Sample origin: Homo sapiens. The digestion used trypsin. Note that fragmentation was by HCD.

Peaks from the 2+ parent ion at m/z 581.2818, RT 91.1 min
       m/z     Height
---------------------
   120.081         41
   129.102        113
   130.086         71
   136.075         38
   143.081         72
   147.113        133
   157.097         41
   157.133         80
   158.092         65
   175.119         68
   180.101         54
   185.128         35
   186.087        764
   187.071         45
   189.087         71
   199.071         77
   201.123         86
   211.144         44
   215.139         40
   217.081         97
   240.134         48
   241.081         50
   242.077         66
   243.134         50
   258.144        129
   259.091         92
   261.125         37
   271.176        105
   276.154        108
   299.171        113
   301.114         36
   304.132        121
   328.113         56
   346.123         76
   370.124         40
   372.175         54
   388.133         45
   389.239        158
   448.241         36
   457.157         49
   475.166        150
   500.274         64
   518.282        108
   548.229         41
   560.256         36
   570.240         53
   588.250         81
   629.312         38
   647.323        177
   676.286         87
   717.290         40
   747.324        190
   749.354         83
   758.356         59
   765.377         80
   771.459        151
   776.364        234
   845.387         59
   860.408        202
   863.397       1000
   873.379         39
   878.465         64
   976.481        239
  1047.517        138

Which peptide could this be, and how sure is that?
(+43.01)-AALSEEELEK
Match confidence: firm
Other candidates: none in contention

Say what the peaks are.
y1 (147.113); y2 (276.154); y3 (389.239); y4 (518.282); y5 (647.323); y6 (776.364); y7 (863.397); y8 (976.481); y9 (1047.517); b2 (186.087); b3 (299.171); y1-H2O (129.102); y1-NH3 (130.086); y2-H2O (258.144); y4-H2O (500.274); y5-H2O (629.312); y6-H2O (758.356); y7-H2O (845.387); a2 (158.092); a3 (271.176); int AL-CO (157.133); int AL (185.128); int SE-CO (189.087); int SE-H2O (199.071); int LS (201.123); int EL-CO (215.139); int SE (217.081); int EE-H2O (241.081); int EL (243.134); int EE (259.091); int SEE-H2O (328.113); int SEE (346.123); int EEE-H2O (370.124); int EEL (372.175); int EEE (388.133); int SEEE (475.166)

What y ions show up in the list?
y1, y2, y3, y4, y5, y6, y7, y8 and y9.